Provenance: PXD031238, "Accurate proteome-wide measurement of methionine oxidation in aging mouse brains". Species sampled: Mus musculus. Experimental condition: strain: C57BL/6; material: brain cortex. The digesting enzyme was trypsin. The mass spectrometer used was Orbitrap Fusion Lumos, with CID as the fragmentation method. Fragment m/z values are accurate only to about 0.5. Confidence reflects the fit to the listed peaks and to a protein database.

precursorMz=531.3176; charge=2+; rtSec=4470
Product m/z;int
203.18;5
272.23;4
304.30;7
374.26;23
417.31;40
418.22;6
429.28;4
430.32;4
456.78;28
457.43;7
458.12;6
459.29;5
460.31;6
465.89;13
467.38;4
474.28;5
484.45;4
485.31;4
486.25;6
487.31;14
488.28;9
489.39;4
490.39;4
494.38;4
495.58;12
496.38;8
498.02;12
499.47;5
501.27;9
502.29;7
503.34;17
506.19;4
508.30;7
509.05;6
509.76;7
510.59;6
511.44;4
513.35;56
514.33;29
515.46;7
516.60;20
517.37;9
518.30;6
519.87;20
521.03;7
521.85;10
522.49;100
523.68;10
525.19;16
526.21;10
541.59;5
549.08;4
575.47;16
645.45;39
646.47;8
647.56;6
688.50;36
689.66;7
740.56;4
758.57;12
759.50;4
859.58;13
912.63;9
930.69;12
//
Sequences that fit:
  IIM[Oxidation]IGTLTAL: near certain, 99%
PTMs: oxidation on M3 | Elemental formula: C48H88N10O14S | Calculated monoisotopic mass: 1060.6202 Da | Intensity explained: 45% | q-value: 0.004 | From protein: Solute carrier family 25 member 3 (Slc25a3, Q8VEM8) | Neutral mass: 1060.621 Da | Specificity: one end was not made by the enzyme | Stretches of unproven order: I1-M3, G5-T6
Ion assignments: 203.18 y2; 304.30 y3; 374.26 b3; 417.31 y4; 418.22 y4 13C; 487.31 b4; 522.49 precursor-H2O++; 575.47 y6; 645.45 b6; 646.47 b6 13C; 688.50 y7; 689.66 y7 13C; 740.56 b7-H2O; 758.57 b7; 759.50 b7 13C; 859.58 b8; 912.63 b9-H2O; 930.69 b9